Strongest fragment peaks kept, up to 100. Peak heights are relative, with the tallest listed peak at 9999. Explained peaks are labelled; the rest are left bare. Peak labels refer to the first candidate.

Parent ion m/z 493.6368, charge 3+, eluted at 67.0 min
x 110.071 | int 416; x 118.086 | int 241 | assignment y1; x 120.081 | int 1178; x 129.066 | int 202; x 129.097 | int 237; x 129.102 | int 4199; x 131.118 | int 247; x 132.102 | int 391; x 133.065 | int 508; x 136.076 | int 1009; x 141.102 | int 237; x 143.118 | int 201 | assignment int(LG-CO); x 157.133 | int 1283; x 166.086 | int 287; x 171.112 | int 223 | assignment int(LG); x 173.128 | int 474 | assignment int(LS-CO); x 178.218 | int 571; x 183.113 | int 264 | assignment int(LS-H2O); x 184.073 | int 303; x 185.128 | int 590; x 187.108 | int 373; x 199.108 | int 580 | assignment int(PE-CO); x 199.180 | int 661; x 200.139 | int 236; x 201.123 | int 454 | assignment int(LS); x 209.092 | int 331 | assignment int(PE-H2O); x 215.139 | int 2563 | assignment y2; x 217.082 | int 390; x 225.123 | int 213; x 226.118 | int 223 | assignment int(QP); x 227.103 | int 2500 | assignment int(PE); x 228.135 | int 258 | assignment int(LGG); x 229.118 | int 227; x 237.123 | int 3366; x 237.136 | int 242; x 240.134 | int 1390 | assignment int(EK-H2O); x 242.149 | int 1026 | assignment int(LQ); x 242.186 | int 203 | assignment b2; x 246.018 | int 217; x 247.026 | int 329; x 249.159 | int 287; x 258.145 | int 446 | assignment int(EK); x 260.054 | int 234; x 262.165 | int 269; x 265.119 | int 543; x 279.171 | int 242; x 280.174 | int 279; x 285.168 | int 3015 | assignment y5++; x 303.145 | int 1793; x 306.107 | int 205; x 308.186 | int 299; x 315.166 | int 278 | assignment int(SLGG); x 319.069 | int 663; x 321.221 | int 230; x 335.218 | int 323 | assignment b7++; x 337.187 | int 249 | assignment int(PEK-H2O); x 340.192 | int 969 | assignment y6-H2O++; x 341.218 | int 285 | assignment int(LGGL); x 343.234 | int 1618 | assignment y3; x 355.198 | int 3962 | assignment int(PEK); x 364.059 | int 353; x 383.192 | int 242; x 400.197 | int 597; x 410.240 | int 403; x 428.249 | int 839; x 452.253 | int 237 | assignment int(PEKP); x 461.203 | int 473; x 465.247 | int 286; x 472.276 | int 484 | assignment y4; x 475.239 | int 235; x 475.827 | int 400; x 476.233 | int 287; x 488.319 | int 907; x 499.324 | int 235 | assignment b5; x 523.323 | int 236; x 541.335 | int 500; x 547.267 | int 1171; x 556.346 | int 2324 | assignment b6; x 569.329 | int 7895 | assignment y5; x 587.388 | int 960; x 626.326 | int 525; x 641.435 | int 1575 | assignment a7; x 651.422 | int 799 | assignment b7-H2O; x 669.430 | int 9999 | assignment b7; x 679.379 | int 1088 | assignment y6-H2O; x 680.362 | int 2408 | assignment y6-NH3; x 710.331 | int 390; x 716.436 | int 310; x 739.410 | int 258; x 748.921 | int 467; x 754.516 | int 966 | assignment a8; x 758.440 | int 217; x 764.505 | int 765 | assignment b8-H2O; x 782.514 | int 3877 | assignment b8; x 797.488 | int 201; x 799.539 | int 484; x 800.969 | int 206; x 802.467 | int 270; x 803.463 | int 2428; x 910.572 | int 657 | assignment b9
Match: KLSLGGLLQPEKPV (confidence 99%)
Modified residues: none
Molecular formula: C68H119N17O19
Intensity explained: 60%
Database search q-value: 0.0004
From protein: Cytochrome P450 3A4 (CYP3A4, P08684)
Residues: 476-489
Protein's organism: Homo sapiens
Stretches of unproven order: K1-L2, S3-G5

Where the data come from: Origin (species): Homo sapiens. The sample: extract: HLA-I bound peptides (immunoprecipitation). Peptides analyzed as is, no protease digest. The mass spectrometer used was Orbitrap Fusion Lumos, with HCD as the fragmentation method.